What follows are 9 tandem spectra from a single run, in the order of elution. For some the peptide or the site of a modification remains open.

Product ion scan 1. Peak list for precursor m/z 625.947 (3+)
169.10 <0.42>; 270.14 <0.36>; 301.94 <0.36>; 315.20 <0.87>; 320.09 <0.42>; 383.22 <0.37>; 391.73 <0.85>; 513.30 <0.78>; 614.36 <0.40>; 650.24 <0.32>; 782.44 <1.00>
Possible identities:
1. DGM(+15.99)KEGN(+0.98)TDEPATPTPAK, probability 85%
2. something unlisted, probability 15%
Fragment ions: 169.10: internal PA, 315.20: y3, 320.09: b3, 391.73: y8 2+, 513.30: y5, 614.36: y6, 782.44: y8

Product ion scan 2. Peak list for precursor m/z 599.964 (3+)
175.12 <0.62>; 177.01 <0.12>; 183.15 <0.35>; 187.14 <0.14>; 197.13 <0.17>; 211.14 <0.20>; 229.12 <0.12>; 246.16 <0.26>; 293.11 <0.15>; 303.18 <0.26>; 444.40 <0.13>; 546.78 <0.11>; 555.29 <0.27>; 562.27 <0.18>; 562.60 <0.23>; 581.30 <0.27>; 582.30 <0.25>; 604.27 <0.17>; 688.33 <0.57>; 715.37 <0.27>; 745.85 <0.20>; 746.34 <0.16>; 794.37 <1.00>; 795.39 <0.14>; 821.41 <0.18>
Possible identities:
1. LPPDAPDRDTPPSYTR, probability 90%
Fragment ions: 175.12: y1, 183.15: a2, 211.14: b2, 546.78: y9 2+, 562.27: y15 3+, 562.60: y15 3+ M+1, 688.33: y12 2+, 745.85: y13 2+, 794.37: y14 2+, 821.41: y7

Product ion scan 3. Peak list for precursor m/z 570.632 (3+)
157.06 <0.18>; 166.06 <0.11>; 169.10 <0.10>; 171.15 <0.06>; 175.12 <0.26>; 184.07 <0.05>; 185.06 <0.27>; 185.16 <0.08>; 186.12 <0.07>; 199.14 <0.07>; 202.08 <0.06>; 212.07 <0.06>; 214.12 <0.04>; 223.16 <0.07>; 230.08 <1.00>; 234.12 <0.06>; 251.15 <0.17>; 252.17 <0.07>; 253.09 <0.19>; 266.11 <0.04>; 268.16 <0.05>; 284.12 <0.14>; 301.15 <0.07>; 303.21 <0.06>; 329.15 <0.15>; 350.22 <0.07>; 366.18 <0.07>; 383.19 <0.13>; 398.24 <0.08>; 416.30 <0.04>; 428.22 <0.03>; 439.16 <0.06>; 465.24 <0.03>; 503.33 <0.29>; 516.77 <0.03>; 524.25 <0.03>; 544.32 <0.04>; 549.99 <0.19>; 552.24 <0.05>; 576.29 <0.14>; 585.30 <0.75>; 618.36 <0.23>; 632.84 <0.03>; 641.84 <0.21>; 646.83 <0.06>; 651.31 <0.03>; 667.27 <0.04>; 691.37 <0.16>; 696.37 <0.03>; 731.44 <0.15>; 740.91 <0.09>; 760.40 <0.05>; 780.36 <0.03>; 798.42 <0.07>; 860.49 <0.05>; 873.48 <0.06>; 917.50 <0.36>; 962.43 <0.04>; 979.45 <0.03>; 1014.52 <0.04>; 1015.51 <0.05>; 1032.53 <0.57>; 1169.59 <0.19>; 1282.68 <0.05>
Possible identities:
1. NN(+0.98)VVIHDGELDSLKR, probability 95%
Fragment ions: 171.15: internal VV-CO, 175.12: y1, 199.14: internal VV, 202.08: a2, 212.07: b2-H2O, 223.16: internal IH-CO, 230.08: b2, 251.15: internal IH, 252.17: y4 2+, 253.09: internal HD, 301.15: a3, 303.21: y2, 329.15: b3, 350.22: internal VIH, 366.18: internal IHD, 416.30: y3, 428.22: b4, 439.16: internal HDGE, 465.24: internal VIHD, 503.33: y4, 516.77: y9 2+, 576.29: y10-H2O 2+, 585.30: y10 2+, 618.36: y5, 641.84: y11 2+, 691.37: y12 2+, 731.44: y6, 740.91: y13 2+, 798.42: y14 2+, 917.50: y8, 962.43: b9-NH3, 979.45: b9, 1014.52: y9-H2O, 1015.51: y9-NH3, 1032.53: y9, 1169.59: y10, 1282.68: y11

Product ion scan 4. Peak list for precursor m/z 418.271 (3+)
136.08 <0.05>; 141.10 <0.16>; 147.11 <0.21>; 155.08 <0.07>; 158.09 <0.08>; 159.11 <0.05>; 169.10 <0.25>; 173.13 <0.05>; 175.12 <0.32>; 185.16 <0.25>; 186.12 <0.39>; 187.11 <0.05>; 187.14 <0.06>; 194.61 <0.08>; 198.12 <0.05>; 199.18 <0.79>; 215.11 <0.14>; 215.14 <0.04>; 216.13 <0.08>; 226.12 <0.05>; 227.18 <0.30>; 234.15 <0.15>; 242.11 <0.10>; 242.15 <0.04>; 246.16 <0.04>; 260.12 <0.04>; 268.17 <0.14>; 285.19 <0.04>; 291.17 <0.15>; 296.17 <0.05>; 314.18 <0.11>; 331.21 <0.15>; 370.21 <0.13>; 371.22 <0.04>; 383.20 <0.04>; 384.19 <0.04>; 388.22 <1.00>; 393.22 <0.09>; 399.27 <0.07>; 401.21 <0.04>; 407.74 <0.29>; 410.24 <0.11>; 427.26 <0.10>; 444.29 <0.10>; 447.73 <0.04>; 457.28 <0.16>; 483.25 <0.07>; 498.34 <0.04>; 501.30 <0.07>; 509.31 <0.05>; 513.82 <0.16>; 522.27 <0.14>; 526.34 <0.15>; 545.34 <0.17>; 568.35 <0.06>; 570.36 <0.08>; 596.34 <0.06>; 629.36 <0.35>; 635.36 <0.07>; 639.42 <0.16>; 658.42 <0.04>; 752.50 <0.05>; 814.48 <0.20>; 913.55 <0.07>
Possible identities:
1. LLLVK(+57.02)GAIPGSK, probability 75%
2. something unlisted, probability 25%
Fragment ions: 147.11: y1, 155.08: internal PG, 194.61: y4 2+, 199.18: a2, 216.13: y2-H2O, 227.18: b2, 234.15: y2, 242.11: internal PGS, 242.15: y5-H2O 2+, 268.17: internal IPG, 285.19: internal VK(+57.02), 291.17: y3, 314.18: internal K(+57.02)GA, 370.21: y4-H2O, 388.22: y4, 407.74: y8 2+, 427.26: internal K(+57.02)GAI, 457.28: y9 2+, 501.30: y5, 513.82: y10 2+, 545.34: b11-NH3 2+, 570.36: y11 2+, 629.36: y7, 752.50: b7, 814.48: y8, 913.55: y9

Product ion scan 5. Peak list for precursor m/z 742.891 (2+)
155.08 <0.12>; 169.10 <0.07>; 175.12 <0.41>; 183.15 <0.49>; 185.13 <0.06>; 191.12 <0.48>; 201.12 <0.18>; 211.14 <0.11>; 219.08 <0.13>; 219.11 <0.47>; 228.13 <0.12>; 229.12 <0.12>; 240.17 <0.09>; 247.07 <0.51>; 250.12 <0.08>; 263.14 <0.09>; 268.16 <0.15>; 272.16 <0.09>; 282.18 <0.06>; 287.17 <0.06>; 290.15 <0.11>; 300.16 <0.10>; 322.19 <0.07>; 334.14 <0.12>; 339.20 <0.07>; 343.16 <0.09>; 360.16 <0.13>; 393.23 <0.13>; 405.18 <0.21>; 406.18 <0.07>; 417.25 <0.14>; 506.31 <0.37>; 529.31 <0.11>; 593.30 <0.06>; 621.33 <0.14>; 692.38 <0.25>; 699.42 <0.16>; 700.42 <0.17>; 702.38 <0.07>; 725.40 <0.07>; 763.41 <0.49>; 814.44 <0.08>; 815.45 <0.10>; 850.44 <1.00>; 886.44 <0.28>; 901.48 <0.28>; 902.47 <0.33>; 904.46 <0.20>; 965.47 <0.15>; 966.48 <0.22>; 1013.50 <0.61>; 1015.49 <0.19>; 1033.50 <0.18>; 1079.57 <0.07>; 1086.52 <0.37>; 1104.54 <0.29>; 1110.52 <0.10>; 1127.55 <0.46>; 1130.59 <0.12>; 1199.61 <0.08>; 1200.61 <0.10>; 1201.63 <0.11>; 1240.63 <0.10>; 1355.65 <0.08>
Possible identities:
1. LGPIAEW(+15.99)GLDLER, probability 90%
Fragment ions: 175.12: y1, 240.17: a3, 268.16: b3, 282.18: internal PIA, 339.20: internal GPIA, 417.25: y3, 702.38: y6, 886.44: y7-H2O, 904.46: y7, 1015.49: y8-H2O, 1033.50: y8, 1086.52: y9-H2O, 1104.54: y9, 1199.61: y10-H2O, 1200.61: y10-NH3

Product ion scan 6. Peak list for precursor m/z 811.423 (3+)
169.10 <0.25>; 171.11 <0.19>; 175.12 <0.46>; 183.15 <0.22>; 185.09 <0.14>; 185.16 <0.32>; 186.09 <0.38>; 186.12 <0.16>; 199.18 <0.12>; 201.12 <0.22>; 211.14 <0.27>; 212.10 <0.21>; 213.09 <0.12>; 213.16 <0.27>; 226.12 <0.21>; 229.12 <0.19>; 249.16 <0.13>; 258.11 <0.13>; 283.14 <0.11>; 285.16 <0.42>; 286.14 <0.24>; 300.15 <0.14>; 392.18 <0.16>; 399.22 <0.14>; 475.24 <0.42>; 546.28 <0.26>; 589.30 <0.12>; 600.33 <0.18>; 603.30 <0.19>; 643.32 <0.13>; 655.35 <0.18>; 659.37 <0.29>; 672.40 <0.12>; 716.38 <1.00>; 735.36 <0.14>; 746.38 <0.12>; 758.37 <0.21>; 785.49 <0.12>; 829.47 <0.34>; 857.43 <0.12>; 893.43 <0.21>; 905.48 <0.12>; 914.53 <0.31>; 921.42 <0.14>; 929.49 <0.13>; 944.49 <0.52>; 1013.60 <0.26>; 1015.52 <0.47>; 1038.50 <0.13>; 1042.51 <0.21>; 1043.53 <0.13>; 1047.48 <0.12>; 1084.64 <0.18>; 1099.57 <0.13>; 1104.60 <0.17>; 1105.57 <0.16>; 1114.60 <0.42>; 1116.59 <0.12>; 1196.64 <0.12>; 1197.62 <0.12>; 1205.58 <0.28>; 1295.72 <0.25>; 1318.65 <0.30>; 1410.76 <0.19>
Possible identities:
1. NAVTDLK(+57.02)QDYIVADIGLAGWGR, probability 70%
2. something unlisted, probability 30%
Fragment ions: 171.11: internal AV, 175.12: y1, 185.16: internal IV-CO, 186.09: b2, 201.12: internal VT, 213.16: internal IV, 229.12: internal DL, 285.16: b3, 286.14: internal VAD, 300.15: internal ADI, 392.18: internal DYI, 399.22: internal IVAD, 475.24: y4, 546.28: y5, 603.30: b10 2+, 659.37: y6, 716.38: y7, 829.47: y8, 944.49: y9, 1015.52: y10, 1042.51: b9, 1114.60: y11, 1205.58: b10, 1318.65: b11

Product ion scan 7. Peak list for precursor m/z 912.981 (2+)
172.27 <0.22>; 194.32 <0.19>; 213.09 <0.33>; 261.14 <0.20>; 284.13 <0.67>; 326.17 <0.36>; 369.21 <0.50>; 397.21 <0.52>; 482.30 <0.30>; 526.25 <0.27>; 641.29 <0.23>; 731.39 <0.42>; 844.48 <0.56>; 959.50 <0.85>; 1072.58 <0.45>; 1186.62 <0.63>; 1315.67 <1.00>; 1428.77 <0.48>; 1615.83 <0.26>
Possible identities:
1. LPDAIENIDIGGPTMLR, probability 99%
Fragment ions: 213.09: internal PD, 284.13: internal PDA, 326.17: b3, 369.21: a4, 397.21: b4, 526.25: internal PDAIE, 731.39: y7, 844.48: y8, 959.50: y9, 1072.58: y10, 1186.62: y11, 1315.67: y12, 1428.77: y13

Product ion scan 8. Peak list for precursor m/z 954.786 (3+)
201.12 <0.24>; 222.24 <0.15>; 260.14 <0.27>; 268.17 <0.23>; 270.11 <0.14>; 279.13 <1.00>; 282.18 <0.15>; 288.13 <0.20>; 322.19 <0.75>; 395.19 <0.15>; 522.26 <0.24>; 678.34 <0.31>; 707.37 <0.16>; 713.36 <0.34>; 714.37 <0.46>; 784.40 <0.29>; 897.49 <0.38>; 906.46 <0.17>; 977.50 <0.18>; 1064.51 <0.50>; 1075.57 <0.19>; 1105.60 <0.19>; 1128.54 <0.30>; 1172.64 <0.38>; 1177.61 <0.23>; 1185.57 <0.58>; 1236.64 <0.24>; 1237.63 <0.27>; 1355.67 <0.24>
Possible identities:
1. TWC(+57.02)TGTHYTLADVAVGC(+57.02)ALAYLDFR via the M+1 peak, probability 90%
Fragment ions: 260.14: a2, 288.13: b2, 322.19: y2, 678.34: y12 2+, 713.36: y5, 714.37: y5 M+1, 784.40: y6, 897.49: y7, 1128.54: y9, 1185.57: y10, 1355.67: y12

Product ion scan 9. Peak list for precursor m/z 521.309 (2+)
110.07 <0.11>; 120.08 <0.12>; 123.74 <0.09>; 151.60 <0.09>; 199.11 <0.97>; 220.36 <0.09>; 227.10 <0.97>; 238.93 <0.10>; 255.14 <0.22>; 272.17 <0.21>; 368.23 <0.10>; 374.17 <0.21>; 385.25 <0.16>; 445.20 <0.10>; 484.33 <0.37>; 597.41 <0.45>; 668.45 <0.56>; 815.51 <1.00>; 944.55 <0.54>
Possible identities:
1. PEFALVLPR, probability 99%
Fragment ions: 120.08: imm F, 199.11: a2, 227.10: b2, 255.14: y2-NH3, 272.17: y2, 368.23: y3-NH3, 374.17: b3, 385.25: y3, 445.20: b4, 484.33: y4, 597.41: y5, 668.45: y6, 815.51: y7, 944.55: y8

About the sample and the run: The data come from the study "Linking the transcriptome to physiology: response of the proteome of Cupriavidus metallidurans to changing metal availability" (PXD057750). In terms of species, the sample is from Cupriavidus metallidurans CH34. Cupriavidus metallidurans CH34 and its plasmid-free derivative AE104 were challenged with a toxic metal mix or starved of metals with EDTA and compared with untreated controls. Label-free bottom-up proteomics measured the proteome changes after 3 hours (1.5 cell duplications), in soluble and membrane fractions. The sample: medium: Tris-buffered mineral salt medium with sodium gluconate. Digested with trypsin. Mass spectrometer Orbitrap Exploris 480, fragmentation HCD.